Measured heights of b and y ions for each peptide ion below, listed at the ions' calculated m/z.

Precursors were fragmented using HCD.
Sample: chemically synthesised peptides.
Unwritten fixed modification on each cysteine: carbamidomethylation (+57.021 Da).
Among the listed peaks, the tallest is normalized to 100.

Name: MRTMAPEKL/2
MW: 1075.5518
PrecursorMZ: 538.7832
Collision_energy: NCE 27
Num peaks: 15
132.102 3 y_1
260.197 22 y_2
288.149 2 b_2
296.141 2 b_5++
344.667 4 b_6++
389.239 1 y_3
409.188 1 b_7++
473.236 5 b_8++
486.292 9 y_4
520.237 7 b_4
557.329 1 y_5
591.274 55 b_5
688.327 4 b_6
817.370 100 b_7
945.464 6 b_8

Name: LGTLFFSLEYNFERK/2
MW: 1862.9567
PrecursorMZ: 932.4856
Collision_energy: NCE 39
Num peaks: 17
147.113 7 y_1
171.113 35 b_2
272.160 97 b_3
303.214 33 y_2
385.245 7 b_4
432.257 7 y_3
532.313 3 b_5
579.325 12 y_4
593.299 3 y_9++
693.368 19 y_5
856.431 63 y_6
985.474 48 y_7
1098.558 37 y_8
1185.590 100 y_9
1332.658 96 y_10
1479.727 62 y_11
1592.811 6 y_12

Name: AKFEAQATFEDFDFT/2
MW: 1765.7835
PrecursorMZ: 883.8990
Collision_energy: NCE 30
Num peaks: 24
120.066 11 y_1
200.139 30 b_2
267.134 100 y_2
347.208 13 b_3
382.161 5 y_3
424.219 3 b_8++
476.250 28 b_4
497.753 1 b_9++
547.287 24 b_5
562.275 3 b_10++
619.788 9 b_11++
675.346 44 b_6
746.383 45 b_7
750.836 7 b_13++
773.299 3 y_6
824.370 2 b_14++
847.431 43 b_8
920.367 2 y_7
994.499 27 b_9
1021.415 3 y_8
1123.542 27 b_10
1238.569 43 b_11
1385.637 10 b_12
1500.664 56 b_13

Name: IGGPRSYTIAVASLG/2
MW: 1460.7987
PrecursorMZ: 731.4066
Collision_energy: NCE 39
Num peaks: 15
171.113 20 b_2
189.123 24 y_2
276.155 5 y_3
416.719 11 b_8++
473.261 6 b_9++
481.288 6 b_5
508.780 10 b_10++
568.320 3 b_6
731.383 8 b_7
832.431 52 b_8
945.515 42 b_9
1016.552 100 b_10
1115.621 12 b_11
1186.658 5 b_12
1273.690 3 b_13

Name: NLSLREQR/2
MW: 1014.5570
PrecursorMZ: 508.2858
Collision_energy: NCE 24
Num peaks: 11
175.119 15 y_1
228.134 13 b_2
303.178 100 y_2
315.166 1 b_3
394.722 4 y_6++
432.220 4 y_3
451.264 3 y_7++
584.352 4 b_5
713.394 74 b_6
788.437 2 y_6
841.453 12 b_7

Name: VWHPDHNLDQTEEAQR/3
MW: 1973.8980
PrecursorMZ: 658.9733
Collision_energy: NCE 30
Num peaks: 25
175.119 14 y_1
286.155 20 b_2
374.215 25 y_3
423.214 71 b_3
443.701 46 b_7++
500.243 7 b_8++
503.257 32 y_4
557.757 26 b_9++
621.786 8 b_10++
632.300 45 y_5
670.813 22 y_11++
672.310 6 b_11++
728.327 14 y_12++
733.348 65 y_6
772.353 8 b_6
776.853 100 y_13++
836.871 17 b_14++
845.382 53 y_14++
861.406 48 y_7
886.395 5 b_7
976.433 62 y_8
1089.517 21 y_9
1114.506 6 b_9
1203.560 15 y_10
1340.619 4 y_11

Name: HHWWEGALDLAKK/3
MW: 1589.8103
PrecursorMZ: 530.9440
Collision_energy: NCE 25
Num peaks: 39
138.066 3 b_2++
147.113 19 y_1
230.168 5 y_4++
231.106 1 b_3++
275.125 45 b_2
275.208 10 y_2
287.682 7 y_5++
324.146 47 b_4++
344.224 36 y_6++
346.245 15 y_3
379.742 16 y_7++
388.667 82 b_5++
408.253 59 y_8++
417.178 76 b_6++
452.696 70 b_7++
459.329 31 y_4
461.204 25 b_3
472.774 17 y_9++
509.238 13 b_8++
565.814 15 y_10++
566.752 41 b_9++
574.356 86 y_5
623.294 6 b_10++
647.284 36 b_4
658.854 42 y_11++
687.440 64 y_6
722.860 5 b_12++
727.383 39 y_12++
758.477 17 y_7
776.326 25 b_5
815.499 100 y_8
833.348 17 b_6
904.385 41 b_7
944.541 27 y_9
1017.469 2 b_8
1130.620 2 y_10
1132.496 4 b_9
1245.580 1 b_10
1316.617 6 b_11

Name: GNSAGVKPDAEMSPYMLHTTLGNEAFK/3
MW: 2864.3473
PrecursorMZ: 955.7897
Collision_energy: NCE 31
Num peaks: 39
147.113 43 y_1
172.072 16 b_2
259.104 22 b_3
294.181 58 y_2
365.218 30 y_3
387.162 16 b_5
440.232 9 y_8++
486.231 22 b_6
494.261 11 y_4
559.285 31 y_10++
608.304 8 y_5
614.326 12 b_7
622.782 10 b_13++
665.325 53 y_6
671.309 19 b_14++
752.840 11 b_15++
778.409 17 y_7
811.406 22 y_14++
826.405 18 b_9
879.457 51 y_8
943.432 12 b_18++
980.505 100 y_9
984.963 11 y_17++
1026.485 30 b_11
1044.480 9 b_20++
1117.564 87 y_10
1126.522 38 y_20++
1157.526 13 b_12
1186.554 8 b_23++
1190.569 14 y_21++
1230.648 25 y_11
1244.558 45 b_13
1251.075 9 b_24++
1286.594 15 b_25++
1361.688 9 y_12
1504.674 8 b_15
1621.804 37 y_14
1708.836 10 y_15
1748.798 16 b_17

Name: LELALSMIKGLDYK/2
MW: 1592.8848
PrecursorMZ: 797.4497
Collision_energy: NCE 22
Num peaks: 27
147.113 8 y_1
243.134 19 b_2
310.176 100 y_2
356.218 17 b_3
425.203 9 y_3
427.255 22 b_4
540.339 12 b_5
584.326 4 y_10++
595.309 22 y_5
619.844 12 y_11++
627.371 3 b_6
676.386 48 y_12++
723.404 15 y_6
724.397 5 b_13++
740.908 9 y_13++
758.412 9 b_7
836.488 11 y_7
871.496 9 b_8
967.528 12 y_8
999.591 4 b_9
1054.560 37 y_9
1167.644 19 y_10
1169.696 7 b_11
1238.681 11 y_11
1284.723 62 b_12
1351.765 5 y_12
1447.786 5 b_13